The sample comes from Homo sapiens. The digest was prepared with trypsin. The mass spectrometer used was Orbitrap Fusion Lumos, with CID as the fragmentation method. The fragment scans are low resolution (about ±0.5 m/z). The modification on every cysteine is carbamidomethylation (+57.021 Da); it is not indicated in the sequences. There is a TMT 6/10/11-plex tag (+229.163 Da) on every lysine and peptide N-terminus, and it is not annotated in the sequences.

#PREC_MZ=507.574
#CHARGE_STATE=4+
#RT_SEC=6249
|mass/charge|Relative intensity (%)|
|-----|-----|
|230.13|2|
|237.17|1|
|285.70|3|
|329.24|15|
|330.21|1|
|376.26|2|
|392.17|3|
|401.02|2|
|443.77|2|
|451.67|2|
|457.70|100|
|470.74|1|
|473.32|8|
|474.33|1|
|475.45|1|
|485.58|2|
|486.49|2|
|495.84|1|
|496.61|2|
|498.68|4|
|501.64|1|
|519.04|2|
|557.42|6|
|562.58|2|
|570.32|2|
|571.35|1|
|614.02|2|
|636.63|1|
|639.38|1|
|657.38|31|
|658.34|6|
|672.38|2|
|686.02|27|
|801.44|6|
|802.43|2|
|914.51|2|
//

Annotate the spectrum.
y1 +K (376.26), y2 +P (473.32), y4 +PS (657.38), y4^2 (329.24), y6^2 +VK (557.42), b5 (801.44), b6 +I (914.51), b6^2 (457.70), b8^2 +VK (686.02), y2 13C (474.33), y4 13C (658.34), b5 13C (802.43)

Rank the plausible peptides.
  LEVTEIVKPSPK | 99%

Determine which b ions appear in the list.
b5, b6 and b8.

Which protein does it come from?
E3 ubiquitin-protein ligase RBBP6 (RBBP6, Q7Z6E9), residues 1170 to 1181.

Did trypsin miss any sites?
No missed sites.